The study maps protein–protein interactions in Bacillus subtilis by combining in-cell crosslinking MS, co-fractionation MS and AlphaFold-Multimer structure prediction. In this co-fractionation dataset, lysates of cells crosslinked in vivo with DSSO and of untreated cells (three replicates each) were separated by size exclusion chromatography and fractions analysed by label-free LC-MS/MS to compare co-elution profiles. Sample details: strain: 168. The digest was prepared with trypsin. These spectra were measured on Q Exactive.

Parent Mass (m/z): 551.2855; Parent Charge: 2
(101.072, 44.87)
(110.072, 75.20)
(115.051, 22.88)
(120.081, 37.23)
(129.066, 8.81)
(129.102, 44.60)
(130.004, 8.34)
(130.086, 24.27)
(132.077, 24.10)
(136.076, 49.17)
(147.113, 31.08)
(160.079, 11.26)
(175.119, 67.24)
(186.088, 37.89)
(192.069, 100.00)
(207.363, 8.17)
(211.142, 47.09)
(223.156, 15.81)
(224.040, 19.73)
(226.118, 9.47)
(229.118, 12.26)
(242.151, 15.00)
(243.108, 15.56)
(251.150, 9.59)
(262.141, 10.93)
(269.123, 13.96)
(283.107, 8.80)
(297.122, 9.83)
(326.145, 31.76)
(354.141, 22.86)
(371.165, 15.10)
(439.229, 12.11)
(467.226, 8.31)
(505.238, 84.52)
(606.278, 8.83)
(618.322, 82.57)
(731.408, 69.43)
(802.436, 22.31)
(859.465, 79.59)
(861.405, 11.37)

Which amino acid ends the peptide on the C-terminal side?
Arginine (R)

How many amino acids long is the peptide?
Length: 12 residues.

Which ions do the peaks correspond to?
mz,ion
175.119,y1 +R
505.238,y5
618.322,y6 +L
731.408,y7 +I
802.436,y8 +A
859.465,y9 +G
115.051,b2 +GG
243.108,b3 +Q
371.165,b5 +GA
283.107,b4-17
354.141,b5-17
467.226,b6-17
129.066,int(GA)
186.088,int(GQ)
242.151,int(GAI)
101.072,imm(Q)

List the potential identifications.
1. GGQGAILSAGDR (confidence 0.99)

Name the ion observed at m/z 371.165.
The signal at m/z 371.165 corresponds to b5, namely the first 5 residues (GGQGA), charge 1+.